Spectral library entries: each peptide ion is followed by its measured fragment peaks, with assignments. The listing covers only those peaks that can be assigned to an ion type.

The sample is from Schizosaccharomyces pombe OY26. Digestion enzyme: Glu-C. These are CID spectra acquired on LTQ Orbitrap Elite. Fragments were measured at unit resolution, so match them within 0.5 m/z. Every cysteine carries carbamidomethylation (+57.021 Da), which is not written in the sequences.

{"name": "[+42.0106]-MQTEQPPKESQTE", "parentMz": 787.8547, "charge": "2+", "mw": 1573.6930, "msms": [[302.18,94,"b2"],[359.06,68,"y3-H2O"],[385.05,217,"b3-H2O"],[403.05,84,"b3"],[514.14,536,"b4-H2O"],[515.34,48,"b4-H2O M+1"],[532.09,259,"b4"],[642.16,156,"b5-H2O"],[660.20,41,"b5"],[692.30,70,"y12-H2O^2+"],[701.53,56,"y12^2+"],[714.25,396,"b12^2+"],[757.19,56,"b6"],[818.24,45,"y7"],[897.37,535,"y8-H2O"],[898.35,324,"y8-H2O M+1"],[915.36,999,"y8"],[916.33,108,"y8 M+1"],[1025.41,48,"y9-H2O"],[1026.38,101,"y9-NH3"],[1043.42,83,"y9"],[1111.41,140,"b9"],[1198.40,68,"b10"],[1326.52,138,"b11"]]}
Estimated probability: 0.99